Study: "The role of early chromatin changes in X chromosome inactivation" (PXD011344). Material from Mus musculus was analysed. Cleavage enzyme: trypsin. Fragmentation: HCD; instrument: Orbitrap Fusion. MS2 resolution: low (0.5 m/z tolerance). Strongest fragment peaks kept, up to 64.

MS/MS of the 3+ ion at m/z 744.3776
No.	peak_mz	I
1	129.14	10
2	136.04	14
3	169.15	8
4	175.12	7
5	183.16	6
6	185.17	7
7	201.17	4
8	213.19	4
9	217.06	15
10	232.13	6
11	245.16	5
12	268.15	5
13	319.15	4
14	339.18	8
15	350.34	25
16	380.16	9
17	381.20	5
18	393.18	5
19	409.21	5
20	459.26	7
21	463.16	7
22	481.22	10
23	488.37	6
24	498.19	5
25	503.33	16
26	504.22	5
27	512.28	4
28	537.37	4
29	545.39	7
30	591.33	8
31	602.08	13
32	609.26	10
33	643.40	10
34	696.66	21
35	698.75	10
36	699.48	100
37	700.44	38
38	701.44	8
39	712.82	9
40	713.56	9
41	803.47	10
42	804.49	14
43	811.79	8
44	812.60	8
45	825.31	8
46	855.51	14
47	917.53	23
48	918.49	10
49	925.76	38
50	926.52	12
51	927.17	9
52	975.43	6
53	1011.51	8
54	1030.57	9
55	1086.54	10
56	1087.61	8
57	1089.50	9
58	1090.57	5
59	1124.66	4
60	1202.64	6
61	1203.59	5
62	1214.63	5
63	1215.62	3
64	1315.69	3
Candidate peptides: {"SEYTQPTPIQCQGVPVALSGR": "99%"}
Chemical formula: C96H155N27O32S | Monoisotopic mass: 2230.1052 Da | Error: +2.6 ppm | Backbone bonds with an ion: 13 of 20 | From protein: ATP-dependent RNA helicase DDX42 (Ddx42, Q810A7) | Location: 271-291 | Protein's organism: Mus musculus | Precursor neutral mass: 2230.111 Da
Assignments: Imm-Y (136.04) | y1 (175.12) | b2 (217.06) | y2 (232.13) | y3 (319.15) | y7²⁺ (350.34) | b3 (380.16) | b4-H2O (463.16) | b4 (481.22) | y5 (503.33) | y5+i (504.22) | b5-H2O (591.33) | b5 (609.26) | y7 (699.48) | y7+i (700.44) | y14²⁺ (712.82) | y9 (855.51) | y18-H2O²⁺ (917.53) | y11 (1086.54) | y11+i (1087.61) | y12 (1214.63) | y12+i (1215.62)